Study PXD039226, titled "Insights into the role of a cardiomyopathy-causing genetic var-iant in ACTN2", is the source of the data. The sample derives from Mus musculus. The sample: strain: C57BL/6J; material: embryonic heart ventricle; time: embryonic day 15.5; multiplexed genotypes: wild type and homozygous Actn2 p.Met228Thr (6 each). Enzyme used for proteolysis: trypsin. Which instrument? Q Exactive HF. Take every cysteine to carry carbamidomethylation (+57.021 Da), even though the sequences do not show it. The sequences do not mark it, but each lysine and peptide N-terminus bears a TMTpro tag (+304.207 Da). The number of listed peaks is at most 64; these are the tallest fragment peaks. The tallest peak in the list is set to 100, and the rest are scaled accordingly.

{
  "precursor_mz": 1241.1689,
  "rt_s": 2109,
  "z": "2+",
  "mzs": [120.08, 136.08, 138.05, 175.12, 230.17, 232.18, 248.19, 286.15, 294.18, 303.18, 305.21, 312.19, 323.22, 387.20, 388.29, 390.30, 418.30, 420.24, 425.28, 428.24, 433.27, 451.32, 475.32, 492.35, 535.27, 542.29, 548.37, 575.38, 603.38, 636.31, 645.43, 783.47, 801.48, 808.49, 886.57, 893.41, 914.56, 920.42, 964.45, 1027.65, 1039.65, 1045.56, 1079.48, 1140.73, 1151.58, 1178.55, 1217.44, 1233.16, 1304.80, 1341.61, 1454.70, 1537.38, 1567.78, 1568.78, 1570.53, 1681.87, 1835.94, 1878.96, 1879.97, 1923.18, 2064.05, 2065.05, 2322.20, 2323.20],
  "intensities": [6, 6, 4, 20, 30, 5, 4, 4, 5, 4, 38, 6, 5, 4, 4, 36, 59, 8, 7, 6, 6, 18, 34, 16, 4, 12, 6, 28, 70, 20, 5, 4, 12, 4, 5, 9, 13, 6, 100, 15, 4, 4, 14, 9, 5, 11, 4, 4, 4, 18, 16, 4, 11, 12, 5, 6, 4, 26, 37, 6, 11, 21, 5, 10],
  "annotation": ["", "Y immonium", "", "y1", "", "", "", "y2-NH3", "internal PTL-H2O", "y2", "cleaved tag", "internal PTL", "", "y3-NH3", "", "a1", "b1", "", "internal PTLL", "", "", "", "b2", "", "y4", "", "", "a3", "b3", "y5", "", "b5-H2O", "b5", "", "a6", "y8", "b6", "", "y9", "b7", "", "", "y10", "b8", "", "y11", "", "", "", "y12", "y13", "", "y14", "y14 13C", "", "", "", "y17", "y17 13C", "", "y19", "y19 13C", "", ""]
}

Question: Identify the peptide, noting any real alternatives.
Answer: IGQPTLLLYVDAGAETMTQR (almost certain)

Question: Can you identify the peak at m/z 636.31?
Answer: Peak m/z 636.31 -> y5: the last 5 residues (TMTQR), charge 1+.

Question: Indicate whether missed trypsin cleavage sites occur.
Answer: No.

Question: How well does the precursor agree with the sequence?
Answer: The m/z calculates to 1241.1708, so the error is -1.5 ppm.

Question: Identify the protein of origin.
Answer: Adenylate kinase isoenzyme 1 (Ak1, Q9R0Y5), residues 109 to 128.